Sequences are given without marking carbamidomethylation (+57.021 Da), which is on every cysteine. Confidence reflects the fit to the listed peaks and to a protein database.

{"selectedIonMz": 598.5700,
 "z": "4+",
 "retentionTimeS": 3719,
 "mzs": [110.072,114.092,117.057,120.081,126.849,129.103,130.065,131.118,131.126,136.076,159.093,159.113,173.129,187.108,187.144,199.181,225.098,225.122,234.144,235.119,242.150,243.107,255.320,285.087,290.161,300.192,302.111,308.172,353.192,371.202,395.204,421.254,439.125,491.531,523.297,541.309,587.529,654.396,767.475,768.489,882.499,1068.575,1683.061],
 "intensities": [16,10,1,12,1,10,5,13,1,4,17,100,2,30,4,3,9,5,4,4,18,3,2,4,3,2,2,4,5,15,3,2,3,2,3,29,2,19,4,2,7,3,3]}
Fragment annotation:
ion	m/z
y2+ +SK	234.144
y3+ +H	371.202
y5+ +GI	541.309
y6+ +L	654.396
y7+ +I	767.475
y8+ +D	882.499
y9+ +W	1068.575
b2+ +SV	187.108
b3+ +L	300.192
y1-H2O+	129.103
y3-H2O+	353.192
y5-H2O+	523.297
a2+	159.113
internal HS	225.098
internal PH	235.119
internal LQ	242.150
internal QN	243.107
internal WD	302.111
internal GIH	308.172
internal GIHS	395.204
internal LGIH	421.254
immonium H	110.072
immonium F	120.081
immonium W	159.093
Peptide: SVLQNTFPHANIWDILGIHSK as its M+1 isotope
Confidence: 60%
Other candidates: SVLQN(deam)TFPHANIWDILGIHSK (confidence 10%); SVLQNTFPHAN(deam)IWDILGIHSK (confidence 10%); SVLQ(deam)NTFPHANIWDILGIHSK (confidence 5%)
Source protein: UDP-glucose:glycoprotein glucosyltransferase 2 (UGGT2, Q9NYU1) | Position in protein: 578-598

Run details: The biological material was derived from Homo sapiens. Peptides were produced with trypsin as the protease. Fragmentation was carried out by HCD.